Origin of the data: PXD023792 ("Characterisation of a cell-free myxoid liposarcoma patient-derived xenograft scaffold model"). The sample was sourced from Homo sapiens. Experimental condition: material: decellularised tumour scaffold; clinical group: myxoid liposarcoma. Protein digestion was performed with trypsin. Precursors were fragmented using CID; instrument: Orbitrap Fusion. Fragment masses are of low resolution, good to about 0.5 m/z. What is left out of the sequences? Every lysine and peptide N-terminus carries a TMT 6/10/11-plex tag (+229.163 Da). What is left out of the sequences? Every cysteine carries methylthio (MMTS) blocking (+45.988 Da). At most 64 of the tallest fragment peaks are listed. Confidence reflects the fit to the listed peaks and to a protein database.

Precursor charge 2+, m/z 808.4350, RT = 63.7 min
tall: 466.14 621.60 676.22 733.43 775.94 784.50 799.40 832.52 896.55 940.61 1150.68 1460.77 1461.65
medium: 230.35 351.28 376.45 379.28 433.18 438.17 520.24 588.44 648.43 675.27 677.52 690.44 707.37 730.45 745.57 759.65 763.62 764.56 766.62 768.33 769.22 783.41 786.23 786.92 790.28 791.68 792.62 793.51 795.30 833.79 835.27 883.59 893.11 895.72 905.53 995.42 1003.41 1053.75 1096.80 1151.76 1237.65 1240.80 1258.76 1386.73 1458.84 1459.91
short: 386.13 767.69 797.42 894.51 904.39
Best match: CSPIGVYTSGK [99%]
Elemental formula: C65[13C]8H120N14[15N]2O20S2
Bond coverage: 10 of 10
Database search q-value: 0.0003
Measured neutral mass: 1614.855 Da
Order not fixed by the main ion series: none
Annotated peaks: 351.28 = a1; 376.45 = y1; 379.28 = b1; 433.18 = y2; 438.17 = a2; 466.14 = b2; 520.24 = y3; 621.60 = y4; 648.43 = a4; 676.22 = b4; 733.43 = b5; 784.50 = y5; 799.40 = p-H2O^2; 832.52 = b6; 883.59 = y6; 940.61 = y7; 995.42 = b7; 1053.75 = y8; 1096.80 = b8; 1150.68 = y9; 1151.76 = y9 isotope; 1237.65 = y10; 1240.80 = b10